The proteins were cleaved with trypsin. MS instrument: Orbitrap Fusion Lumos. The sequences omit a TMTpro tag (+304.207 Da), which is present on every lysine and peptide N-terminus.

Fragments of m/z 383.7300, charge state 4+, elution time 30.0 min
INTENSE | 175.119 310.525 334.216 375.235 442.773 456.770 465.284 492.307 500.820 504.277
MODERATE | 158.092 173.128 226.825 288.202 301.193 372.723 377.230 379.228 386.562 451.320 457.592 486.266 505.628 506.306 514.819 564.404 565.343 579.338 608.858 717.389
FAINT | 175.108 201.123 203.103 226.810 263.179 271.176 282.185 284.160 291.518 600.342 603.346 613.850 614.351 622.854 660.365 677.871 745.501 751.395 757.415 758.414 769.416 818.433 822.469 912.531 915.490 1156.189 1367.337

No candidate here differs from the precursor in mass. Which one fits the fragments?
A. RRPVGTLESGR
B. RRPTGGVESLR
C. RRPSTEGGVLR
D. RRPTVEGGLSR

B, which is RRPTGGVESLR. Count of matched b and y ions: 3 for A, 16 for B, 5 for C and 7 for D.

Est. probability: 99%
Peak assignments: 456.770 = b6-NH3^2+ | 504.277 = y4 | 375.235 = y3 | 175.119 = y1 | 310.525 = b6^3+ | 465.284 = b6^2+ | 486.266 = y4-H2O | 386.562 = b8^3+ | 579.338 = b8^2+ | 506.306 = b7-NH3^2+ | 288.202 = y2 | 379.228 = precursor-H2O^4+ | 717.389 = y7 | 514.819 = b7^2+ | 158.092 = y1-NH3 | 173.128 = int. SL-CO | 614.351 = b9-H2O^2+ iso1 | 660.365 = y6 | 613.850 = b9-H2O^2+ | 622.854 = b9^2+ | 915.490 = y9 | 603.346 = y5 | 271.176 = y2-NH3 | 291.518 = b5^3+ | 201.123 = int. SL | 818.433 = y8 | 912.531 = b6-NH3